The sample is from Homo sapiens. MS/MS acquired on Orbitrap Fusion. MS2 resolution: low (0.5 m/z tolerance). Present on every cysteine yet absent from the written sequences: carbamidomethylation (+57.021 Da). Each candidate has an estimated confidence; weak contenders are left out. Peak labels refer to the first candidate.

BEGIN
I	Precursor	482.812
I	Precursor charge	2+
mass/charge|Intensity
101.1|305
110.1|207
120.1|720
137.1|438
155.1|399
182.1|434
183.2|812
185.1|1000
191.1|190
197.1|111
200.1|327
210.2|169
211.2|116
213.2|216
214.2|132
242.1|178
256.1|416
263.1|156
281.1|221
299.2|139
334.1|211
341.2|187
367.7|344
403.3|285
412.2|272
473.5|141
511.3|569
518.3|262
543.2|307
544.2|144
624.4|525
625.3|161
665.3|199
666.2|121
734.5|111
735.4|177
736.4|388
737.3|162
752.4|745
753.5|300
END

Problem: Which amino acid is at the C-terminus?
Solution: The residue is arginine (R).

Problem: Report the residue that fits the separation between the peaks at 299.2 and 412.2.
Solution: The spacing comes out at 113.0. That corresponds to leucine or isoleucine (L/I), residue mass 113.1.

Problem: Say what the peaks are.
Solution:
y2	299.2
y3	412.2
y4	511.3
y4(2+)	256.1
y5	624.4
y6	752.4
b2	213.2
b3	341.2
y2-H2O	281.1
y6-H2O	734.5
y6-NH3	735.4
y1 or a2	185.1
y5 M+1	625.3
y6 M+1	753.5

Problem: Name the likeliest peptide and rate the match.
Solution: VIQIVINR[+10.0083] [secure]

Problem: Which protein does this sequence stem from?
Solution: AP-2 complex subunit alpha-2 (AP2A2, O94973), residues 464 to 471.

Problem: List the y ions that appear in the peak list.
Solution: y2, y3, y4, y5 and y6.

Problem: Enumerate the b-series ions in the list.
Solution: b2 and b3.

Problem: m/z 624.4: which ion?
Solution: m/z 624.4 is assigned as y5, that is, the last 5 residues (IVINR), charge 1+.